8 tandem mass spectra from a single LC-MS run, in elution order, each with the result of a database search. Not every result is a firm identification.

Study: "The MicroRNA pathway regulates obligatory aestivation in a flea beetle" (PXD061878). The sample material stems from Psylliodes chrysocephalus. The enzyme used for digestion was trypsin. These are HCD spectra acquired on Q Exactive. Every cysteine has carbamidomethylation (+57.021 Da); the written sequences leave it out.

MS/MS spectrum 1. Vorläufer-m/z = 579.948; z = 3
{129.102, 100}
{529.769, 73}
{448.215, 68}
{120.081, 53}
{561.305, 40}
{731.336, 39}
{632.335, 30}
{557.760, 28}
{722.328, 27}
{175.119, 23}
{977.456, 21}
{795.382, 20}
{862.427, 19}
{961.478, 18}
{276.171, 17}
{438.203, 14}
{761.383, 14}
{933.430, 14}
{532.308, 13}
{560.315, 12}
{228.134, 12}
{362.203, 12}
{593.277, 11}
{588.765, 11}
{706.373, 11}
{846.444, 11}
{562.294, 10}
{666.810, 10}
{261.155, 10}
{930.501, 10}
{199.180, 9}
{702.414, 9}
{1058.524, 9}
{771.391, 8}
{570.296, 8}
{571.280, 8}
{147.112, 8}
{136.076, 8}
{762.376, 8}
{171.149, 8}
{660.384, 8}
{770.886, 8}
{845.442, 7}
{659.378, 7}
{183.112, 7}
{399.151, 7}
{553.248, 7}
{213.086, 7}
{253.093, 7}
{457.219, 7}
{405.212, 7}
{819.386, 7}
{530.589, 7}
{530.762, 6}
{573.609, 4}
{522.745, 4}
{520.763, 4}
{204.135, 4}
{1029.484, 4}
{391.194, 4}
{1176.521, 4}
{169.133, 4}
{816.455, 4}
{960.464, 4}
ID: FKEFAHDTEAIGSER isolated at M+1 (prob. 99%)
Calculated mass: 1735.8166 Da
Share of listed intensity explained: 50%
Taxon: Psylliodes chrysocephalus
Order not fixed by the main ion series: S13-E14
Peak assignments: F immonium = 120.081; y1 = 175.119; HD internal = 253.093; b2 = 276.171; y3 = 391.194; b3 = 405.212; b7++ = 438.203; y4 = 448.215; y14+++ = 530.589; b9++ = 553.248; y10++ = 557.760; y5 = 561.305; precursor-H2O+++ = 573.609; b10++ = 588.765; y11++ = 593.277; y6 = 632.335; y12++ = 666.810; y13-H2O++ = 722.328; y13++ = 731.336; y7 = 761.383; y14++ = 795.382; y8 = 862.427; y9 = 977.456; b10 = 1176.521

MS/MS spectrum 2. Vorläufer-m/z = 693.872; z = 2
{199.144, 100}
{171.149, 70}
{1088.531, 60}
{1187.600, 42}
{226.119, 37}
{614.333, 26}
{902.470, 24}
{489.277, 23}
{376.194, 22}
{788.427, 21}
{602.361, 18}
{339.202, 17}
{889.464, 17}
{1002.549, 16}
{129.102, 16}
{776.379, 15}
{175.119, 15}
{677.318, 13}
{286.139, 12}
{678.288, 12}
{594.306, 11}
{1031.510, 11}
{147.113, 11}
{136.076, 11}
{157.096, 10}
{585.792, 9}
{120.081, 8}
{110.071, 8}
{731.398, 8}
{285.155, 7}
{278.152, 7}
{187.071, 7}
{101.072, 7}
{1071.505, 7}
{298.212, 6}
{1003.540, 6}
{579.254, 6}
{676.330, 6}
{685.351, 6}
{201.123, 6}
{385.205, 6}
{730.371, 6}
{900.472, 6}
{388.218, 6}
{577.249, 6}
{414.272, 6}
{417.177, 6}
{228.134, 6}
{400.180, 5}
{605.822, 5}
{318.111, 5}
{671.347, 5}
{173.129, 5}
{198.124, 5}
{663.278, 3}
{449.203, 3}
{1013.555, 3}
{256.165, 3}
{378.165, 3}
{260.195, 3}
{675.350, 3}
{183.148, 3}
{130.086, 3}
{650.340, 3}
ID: VVVGENGEILSNR isolated at M+1 (prob. 99%)
Calculated mass: 1384.7310 Da
Share of listed intensity explained: 61%
Taxon: Psylliodes chrysocephalus
Order not fixed by the main ion series: S11-N12
Peak assignments: VG-CO internal = 129.102; VG internal = 157.096; a2 = 171.149; LS-CO internal = 173.129; y1 = 175.119; GE internal = 187.071; b2 = 199.144; LS internal = 201.123; VVG internal = 256.165; VGE internal = 286.139; b3 = 298.212; y3 = 376.194; VVGE internal = 385.205; VGEN internal = 400.180; y4 = 489.277; y11-NH3++ = 585.792; y11++ = 594.306; y5 = 602.361; y6 = 731.398; y7 = 788.427; y8 = 902.470; y9 = 1031.510; y10-NH3 = 1071.505; y10 = 1088.531; y11 = 1187.600

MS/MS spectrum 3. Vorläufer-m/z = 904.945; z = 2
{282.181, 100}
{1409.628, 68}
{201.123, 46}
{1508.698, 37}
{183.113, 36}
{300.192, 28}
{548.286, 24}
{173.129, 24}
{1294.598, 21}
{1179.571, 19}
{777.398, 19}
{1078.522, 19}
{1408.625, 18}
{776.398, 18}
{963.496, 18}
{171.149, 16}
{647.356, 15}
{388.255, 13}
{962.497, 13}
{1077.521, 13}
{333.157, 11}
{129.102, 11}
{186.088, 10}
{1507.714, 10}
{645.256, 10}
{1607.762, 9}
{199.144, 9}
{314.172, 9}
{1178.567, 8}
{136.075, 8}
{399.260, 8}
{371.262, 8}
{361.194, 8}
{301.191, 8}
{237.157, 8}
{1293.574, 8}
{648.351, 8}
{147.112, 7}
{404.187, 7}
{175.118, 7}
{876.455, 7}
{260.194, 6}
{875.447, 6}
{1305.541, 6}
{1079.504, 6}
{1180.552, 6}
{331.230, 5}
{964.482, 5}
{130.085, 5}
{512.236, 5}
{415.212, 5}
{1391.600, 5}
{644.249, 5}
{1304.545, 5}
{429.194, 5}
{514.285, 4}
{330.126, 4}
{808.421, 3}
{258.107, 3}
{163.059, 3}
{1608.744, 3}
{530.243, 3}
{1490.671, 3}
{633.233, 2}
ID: VTVVDDTDSVEVCGALK isolated at M+2 (prob. 99%)
Calculated mass: 1805.8717 Da
Share of listed intensity explained: 73%
Taxon: Psylliodes chrysocephalus
Order not fixed by the main ion series: V1-T2, S9-V10
Peak assignments: y1-H2O = 129.102; y1-NH3 = 130.085; y1 = 147.112; VV-CO internal = 171.149; a2 = 173.129; b2-H2O = 183.113; VV internal = 199.144; b2 = 201.123; y2 = 260.194; b3-H2O = 282.181; b3 = 300.192; VVD internal = 314.172; y3 = 331.230; a4 = 371.262; y4 = 388.255; b4 = 399.260; VVDD internal = 429.194; b5 = 514.285; y5 = 548.286; y6 = 647.356; y7 = 776.398; y7 M+1 = 777.398; y9 = 962.497; y9 M+1 = 963.496; y10 = 1077.521; y10 M+1 = 1078.522; y11 = 1178.567; y11 M+1 = 1179.571; y12 = 1293.574; y13-NH3 = 1391.600; y13 = 1408.625; y13 M+1 = 1409.628; y14-NH3 = 1490.671; y14 = 1507.714

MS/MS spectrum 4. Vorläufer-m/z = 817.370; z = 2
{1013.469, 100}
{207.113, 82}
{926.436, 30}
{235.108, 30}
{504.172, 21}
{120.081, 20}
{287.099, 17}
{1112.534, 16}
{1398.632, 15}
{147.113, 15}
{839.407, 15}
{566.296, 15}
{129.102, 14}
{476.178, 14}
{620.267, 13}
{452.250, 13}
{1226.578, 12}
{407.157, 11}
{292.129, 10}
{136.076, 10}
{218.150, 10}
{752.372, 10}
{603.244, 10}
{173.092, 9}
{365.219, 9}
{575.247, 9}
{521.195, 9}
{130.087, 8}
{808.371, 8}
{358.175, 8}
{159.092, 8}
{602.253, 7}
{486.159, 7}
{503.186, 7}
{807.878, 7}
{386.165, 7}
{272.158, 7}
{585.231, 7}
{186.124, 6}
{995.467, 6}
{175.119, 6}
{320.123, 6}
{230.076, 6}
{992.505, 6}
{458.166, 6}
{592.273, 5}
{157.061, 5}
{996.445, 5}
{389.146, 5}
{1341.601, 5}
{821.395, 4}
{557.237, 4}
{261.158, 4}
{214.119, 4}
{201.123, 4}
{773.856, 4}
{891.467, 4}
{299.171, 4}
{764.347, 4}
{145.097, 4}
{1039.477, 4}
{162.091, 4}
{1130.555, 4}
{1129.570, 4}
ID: SFGDNVSSSWNSFAK isolated at M+1 (prob. 99%)
Calculated mass: 1631.7216 Da
Share of listed intensity explained: 80%
Taxon: Psylliodes chrysocephalus
Order not fixed by the main ion series: S1-F2
Peak assignments: F immonium = 120.081; y1-H2O = 129.102; y1-NH3 = 130.087; y1 = 147.113; W immonium = 159.092; NV-CO internal = 186.124; y2-NH3 = 201.123; a2 = 207.113; NV internal = 214.119; y2 = 218.150; DN internal = 230.076; b2 = 235.108; GDN internal = 287.099; b3 = 292.129; FGD internal = 320.123; y3 = 365.219; GDNV internal = 386.165; b4-H2O = 389.146; b4 = 407.157; y4 = 452.250; b5-H2O = 503.186; b5-NH3 = 504.172; b5 = 521.195; y5 = 566.296; a6 = 592.273; b6-H2O = 602.253; b6-NH3 = 603.244; b6 = 620.267; y6 = 752.372; y14-H2O++ = 764.347; y7-H2O = 821.395; y7 = 839.407; y8 = 926.436; y9-H2O = 995.467; y9-NH3 = 996.445; y9 = 1013.469; y10 = 1112.534; y11 = 1226.578; y12 = 1341.601; y13 = 1398.632

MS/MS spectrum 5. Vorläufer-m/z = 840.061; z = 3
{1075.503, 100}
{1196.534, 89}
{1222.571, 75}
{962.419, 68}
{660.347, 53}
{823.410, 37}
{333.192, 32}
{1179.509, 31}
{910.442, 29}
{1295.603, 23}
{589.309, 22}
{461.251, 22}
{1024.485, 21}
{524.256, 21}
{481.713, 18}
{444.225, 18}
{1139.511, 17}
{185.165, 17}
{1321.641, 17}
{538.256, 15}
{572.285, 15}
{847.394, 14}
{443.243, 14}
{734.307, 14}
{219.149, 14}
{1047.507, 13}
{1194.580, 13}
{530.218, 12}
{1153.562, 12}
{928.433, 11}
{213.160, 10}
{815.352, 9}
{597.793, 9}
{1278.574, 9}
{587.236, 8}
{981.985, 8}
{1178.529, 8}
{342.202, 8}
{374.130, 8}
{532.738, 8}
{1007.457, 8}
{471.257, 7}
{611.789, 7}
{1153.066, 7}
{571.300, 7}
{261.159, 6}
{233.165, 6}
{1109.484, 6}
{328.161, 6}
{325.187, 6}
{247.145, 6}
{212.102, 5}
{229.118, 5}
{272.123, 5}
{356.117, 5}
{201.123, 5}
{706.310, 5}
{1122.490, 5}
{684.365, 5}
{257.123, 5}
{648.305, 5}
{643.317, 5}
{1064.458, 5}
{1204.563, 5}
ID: FGGMHGFLDLFVGDNSYAQQWK isolated at M+1 (prob. 99%)
Calculated mass: 2516.1583 Da
Share of listed intensity explained: 86%
Taxon: Psylliodes chrysocephalus
Order not fixed by the main ion series: F1-H5, W21-K22
Peak assignments: LD-CO internal = 201.123; FV-CO internal = 219.149; LD internal = 229.118; FL-CO internal = 233.165; FV internal = 247.145; QQ internal = 257.123; FL internal = 261.159; VGD internal = 272.123; AQQ internal = 328.161; y2 = 333.192; LDL internal = 342.202; GDNS internal = 374.130; y3-H2O = 443.243; y3-NH3 = 444.225; y3 = 461.251; b9++ = 481.713; b5 = 530.218; b10++ = 538.256; y4-H2O = 571.300; y4-NH3 = 572.285; b6 = 587.236; y4 = 589.309; b11++ = 611.789; y5-NH3 = 643.317; y11++ = 648.305; y5 = 660.347; a7 = 706.310; b7 = 734.307; y6 = 823.410; b8 = 847.394; y7 = 910.442; b9 = 962.419; y8-NH3 = 1007.457; y8 = 1024.485; a10 = 1047.507; b10 = 1075.503; y9-NH3 = 1122.490; y9 = 1139.511; y10-H2O = 1178.529; y10-NH3 = 1179.509; a11 = 1194.580; y10 = 1196.534; b11-H2O = 1204.563; b11 = 1222.571; y11-NH3 = 1278.574; y11 = 1295.603; b12 = 1321.641

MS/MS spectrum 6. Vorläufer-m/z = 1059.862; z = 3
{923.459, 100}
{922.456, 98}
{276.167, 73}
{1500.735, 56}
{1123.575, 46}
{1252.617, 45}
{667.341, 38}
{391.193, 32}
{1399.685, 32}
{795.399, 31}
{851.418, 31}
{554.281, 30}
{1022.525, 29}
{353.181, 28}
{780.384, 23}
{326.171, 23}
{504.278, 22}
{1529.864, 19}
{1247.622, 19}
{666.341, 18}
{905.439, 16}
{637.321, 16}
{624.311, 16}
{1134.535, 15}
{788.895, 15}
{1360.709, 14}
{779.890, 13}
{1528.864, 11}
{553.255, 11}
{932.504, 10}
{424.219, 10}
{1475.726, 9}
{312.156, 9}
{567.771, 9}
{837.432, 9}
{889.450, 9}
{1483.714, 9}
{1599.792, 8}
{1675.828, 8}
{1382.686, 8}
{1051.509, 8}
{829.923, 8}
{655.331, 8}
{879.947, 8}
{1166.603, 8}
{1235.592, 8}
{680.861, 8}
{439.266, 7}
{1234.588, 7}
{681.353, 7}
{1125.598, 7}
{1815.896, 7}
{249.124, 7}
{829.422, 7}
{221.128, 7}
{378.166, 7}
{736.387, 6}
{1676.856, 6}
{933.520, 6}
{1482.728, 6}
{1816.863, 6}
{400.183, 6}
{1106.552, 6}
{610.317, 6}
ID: VEKFYAFWGQDLDTTTTPLECGRVWR isolated at M+2 (prob. 60%)
Peak assignments: b4 = 504.278; y10++ = 637.321; b5 = 667.341; y13-H2O++ = 779.890; y13-NH3++ = 780.384; y13++ = 788.895; y12 = 1475.726

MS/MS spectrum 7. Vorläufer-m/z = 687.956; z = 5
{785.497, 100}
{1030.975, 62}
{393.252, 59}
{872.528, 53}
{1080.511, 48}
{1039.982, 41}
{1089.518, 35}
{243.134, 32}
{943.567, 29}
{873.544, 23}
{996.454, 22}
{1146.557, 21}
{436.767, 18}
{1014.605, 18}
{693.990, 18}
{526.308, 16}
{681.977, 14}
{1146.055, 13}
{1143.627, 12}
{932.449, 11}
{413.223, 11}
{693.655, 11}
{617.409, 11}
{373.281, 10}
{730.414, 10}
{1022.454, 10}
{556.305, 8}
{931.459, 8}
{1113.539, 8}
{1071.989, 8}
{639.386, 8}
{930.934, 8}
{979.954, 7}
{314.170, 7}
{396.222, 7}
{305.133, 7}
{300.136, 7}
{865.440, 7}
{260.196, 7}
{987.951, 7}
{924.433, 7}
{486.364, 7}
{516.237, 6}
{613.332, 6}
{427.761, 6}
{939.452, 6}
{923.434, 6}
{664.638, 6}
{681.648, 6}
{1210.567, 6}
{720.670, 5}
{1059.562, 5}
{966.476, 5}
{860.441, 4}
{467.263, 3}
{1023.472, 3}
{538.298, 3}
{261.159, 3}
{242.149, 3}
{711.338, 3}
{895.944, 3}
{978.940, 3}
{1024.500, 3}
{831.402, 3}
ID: NSNSLIHWTLDSAEHSAQSVLEAASPAMILLK isolated at M+2 (prob. 90%)
Calculated mass: 3432.7348 Da
Share of listed intensity explained: 78%
Taxon: Psylliodes chrysocephalus
Order not fixed by the main ion series: N1-L5, I6-A17, P26-A27, L31-K32
Peak assignments: LE internal = 243.134; y2 = 260.196; PAM internal = 300.136; LEA internal = 314.170; y3 = 373.281; y7++ = 393.252; PAMI internal = 413.223; y8-H2O++ = 427.761; y8++ = 436.767; y4 = 486.364; b5 = 516.237; PAMIL internal = 526.308; y5 = 617.409; PAMILL internal = 639.386; b18+++ = 664.638; b19+++ = 693.655; b19+++ M+1 = 693.990; b13-H2O++ = 711.338; y7 = 785.497; y8 = 872.528; b17-H2O++ = 923.434; b17++ = 932.449; y9 = 943.567; b18-NH3++ = 987.951; b18++ = 996.454; y10 = 1014.605; b19-H2O++ = 1030.975; b19++ = 1039.982; b20-H2O++ = 1080.511; b20++ = 1089.518; y11 = 1143.627; b21++ = 1146.055; b21++ M+1 = 1146.557; b22++ = 1210.567

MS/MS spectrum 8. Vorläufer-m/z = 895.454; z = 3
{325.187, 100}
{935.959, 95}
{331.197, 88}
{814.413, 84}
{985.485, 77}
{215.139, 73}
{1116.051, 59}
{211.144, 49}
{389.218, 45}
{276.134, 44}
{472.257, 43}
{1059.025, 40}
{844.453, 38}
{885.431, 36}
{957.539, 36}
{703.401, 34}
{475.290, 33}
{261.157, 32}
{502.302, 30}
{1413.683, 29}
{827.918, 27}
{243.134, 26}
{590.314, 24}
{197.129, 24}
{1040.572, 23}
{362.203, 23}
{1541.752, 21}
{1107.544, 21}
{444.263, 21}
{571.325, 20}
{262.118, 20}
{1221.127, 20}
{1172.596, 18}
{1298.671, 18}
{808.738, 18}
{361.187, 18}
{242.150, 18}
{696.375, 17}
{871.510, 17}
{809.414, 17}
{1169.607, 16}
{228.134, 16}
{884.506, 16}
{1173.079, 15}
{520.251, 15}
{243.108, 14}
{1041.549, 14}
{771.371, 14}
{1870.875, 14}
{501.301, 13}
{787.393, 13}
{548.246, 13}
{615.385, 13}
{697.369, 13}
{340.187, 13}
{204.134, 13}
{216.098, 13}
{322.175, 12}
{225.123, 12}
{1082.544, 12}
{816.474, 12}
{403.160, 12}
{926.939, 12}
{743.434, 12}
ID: ELPLNFVTDIQDEESHILDLTGGK isolated at M+1 (prob. 99%)
Calculated mass: 2682.3388 Da
Share of listed intensity explained: 70%
Taxon: Psylliodes chrysocephalus
Order not fixed by the main ion series: E1-L2, S15-H16, G23-K24
Peak assignments: y2 = 204.134; LP internal = 211.144; a2 = 215.139; TGG internal = 216.098; b2-H2O = 225.123; LN internal = 228.134; IQ internal = 242.150; b2 = 243.134; y3 = 261.157; NF internal = 262.118; b3-H2O = 322.175; PLN internal = 325.187; b3 = 340.187; NFV internal = 361.187; y4 = 362.203; PLNF internal = 472.257; y5 = 475.290; PLNFV internal = 571.325; y6 = 590.314; b6-H2O = 696.375; b6-NH3 = 697.369; y7 = 703.401; y14++ = 771.371; y22+++ = 814.413; y8 = 816.474; y15++ = 827.918; y16++ = 885.431; y17-H2O++ = 926.939; y17++ = 935.959; y18++ = 985.485; y10 = 1040.572; y19++ = 1059.025; y20-NH3++ = 1107.544; y20++ = 1116.051; y11 = 1169.607; y21++ = 1172.596; y22++ = 1221.127; y12 = 1298.671; y13 = 1413.683; y14 = 1541.752; y17 = 1870.875